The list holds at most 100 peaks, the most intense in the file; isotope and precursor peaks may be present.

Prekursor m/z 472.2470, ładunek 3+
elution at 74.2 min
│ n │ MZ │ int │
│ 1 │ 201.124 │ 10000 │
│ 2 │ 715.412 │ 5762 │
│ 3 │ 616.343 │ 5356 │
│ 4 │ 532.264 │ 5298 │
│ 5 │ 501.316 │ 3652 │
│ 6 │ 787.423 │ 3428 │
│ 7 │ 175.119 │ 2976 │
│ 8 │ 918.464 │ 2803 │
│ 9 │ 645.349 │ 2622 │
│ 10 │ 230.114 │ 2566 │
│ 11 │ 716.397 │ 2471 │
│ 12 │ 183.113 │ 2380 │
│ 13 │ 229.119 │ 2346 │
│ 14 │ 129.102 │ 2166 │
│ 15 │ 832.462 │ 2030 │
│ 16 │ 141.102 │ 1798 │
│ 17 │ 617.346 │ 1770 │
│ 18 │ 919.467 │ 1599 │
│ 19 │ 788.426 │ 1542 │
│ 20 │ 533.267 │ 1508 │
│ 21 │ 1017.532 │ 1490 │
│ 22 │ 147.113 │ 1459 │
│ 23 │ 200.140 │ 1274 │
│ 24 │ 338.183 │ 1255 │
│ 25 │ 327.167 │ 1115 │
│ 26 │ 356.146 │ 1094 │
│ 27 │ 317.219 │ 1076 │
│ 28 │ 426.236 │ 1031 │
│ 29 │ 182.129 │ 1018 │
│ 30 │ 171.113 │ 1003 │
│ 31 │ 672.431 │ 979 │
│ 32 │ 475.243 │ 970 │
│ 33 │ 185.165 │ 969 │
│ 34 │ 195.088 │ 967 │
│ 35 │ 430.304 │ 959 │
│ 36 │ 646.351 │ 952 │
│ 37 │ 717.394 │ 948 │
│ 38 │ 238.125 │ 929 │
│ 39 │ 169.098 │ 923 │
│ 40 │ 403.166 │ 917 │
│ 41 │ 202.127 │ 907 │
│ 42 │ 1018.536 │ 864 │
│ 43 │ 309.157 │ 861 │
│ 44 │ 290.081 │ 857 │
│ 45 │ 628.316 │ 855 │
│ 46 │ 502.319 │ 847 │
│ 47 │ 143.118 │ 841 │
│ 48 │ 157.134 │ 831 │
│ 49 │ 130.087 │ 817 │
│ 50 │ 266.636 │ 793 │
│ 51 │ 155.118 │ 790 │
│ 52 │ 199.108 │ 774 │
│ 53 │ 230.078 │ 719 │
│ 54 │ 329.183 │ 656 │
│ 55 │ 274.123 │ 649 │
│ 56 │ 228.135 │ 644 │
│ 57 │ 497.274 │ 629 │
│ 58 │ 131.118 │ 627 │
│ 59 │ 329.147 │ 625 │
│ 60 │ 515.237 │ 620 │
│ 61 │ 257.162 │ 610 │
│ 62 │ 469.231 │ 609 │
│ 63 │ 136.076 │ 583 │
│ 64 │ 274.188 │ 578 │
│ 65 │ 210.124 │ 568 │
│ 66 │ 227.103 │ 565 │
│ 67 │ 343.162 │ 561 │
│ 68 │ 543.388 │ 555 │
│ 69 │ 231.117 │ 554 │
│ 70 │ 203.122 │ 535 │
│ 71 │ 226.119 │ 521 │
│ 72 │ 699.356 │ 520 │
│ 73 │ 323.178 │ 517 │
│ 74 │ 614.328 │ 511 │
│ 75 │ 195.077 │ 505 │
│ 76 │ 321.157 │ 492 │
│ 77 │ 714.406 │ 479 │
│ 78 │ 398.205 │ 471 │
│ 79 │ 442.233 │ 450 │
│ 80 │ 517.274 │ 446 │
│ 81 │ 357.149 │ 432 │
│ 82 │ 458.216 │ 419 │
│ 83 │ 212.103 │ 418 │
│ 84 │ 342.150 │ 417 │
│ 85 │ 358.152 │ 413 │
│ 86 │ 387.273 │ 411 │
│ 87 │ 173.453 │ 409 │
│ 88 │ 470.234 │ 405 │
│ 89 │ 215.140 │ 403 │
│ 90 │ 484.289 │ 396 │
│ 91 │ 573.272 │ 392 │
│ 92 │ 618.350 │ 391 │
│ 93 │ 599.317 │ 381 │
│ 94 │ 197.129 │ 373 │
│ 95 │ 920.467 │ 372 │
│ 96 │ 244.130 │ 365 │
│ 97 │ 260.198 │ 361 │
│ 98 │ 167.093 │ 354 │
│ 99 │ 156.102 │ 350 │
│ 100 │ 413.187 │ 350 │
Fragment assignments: 136.076 imm Y; 141.102 a2; 169.098 b2; 175.119 y1; 238.125 y3²⁺; 266.636 y4²⁺; 274.123 internal-MAA; 309.157 internal-PTQ-H2O; 321.157 y2-NH3; 323.178 y5²⁺; 327.167 internal-PTQ; 329.183 internal-TQV; 338.183 y2; 358.152 internal-GHY; 398.205 b4; 426.236 internal-PTQV; 458.216 y3-NH3; 475.243 y3; 497.274 b5; 515.237 y4-NH3; 532.264 y4; 533.267 y4+i; 628.316 b6; 645.349 y5; 646.351 y5+i; 699.356 b7; 787.423 y7; 788.426 y7+i; 918.464 y8; 919.467 y8+i; 920.467 y8+2i; 1017.532 y9; 1018.536 y9+i
Peptide matches: {"APTQVMAALGHYR": "firm"}
Modified residues: none | Formula: C62H99N19O17S | Calculated monoisotopic mass: 1413.7187 Da | Backbone bonds with an ion: 10 of 12 | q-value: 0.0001 | Species: Fusobacterium nucleatum | Stretches of unproven order: A1-P2, T3-Q4

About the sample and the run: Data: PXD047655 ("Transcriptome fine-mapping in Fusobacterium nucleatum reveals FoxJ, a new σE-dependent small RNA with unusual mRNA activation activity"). The analysed material came from Fusobacterium nucleatum subsp. nucleatum ATCC 23726. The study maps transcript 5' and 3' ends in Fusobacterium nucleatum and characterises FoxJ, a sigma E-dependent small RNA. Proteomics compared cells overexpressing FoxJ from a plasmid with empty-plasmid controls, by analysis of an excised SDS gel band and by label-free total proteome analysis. Enzymatic digestion was performed using trypsin. Spectra were acquired by HCD fragmentation; the instrument was Orbitrap Fusion.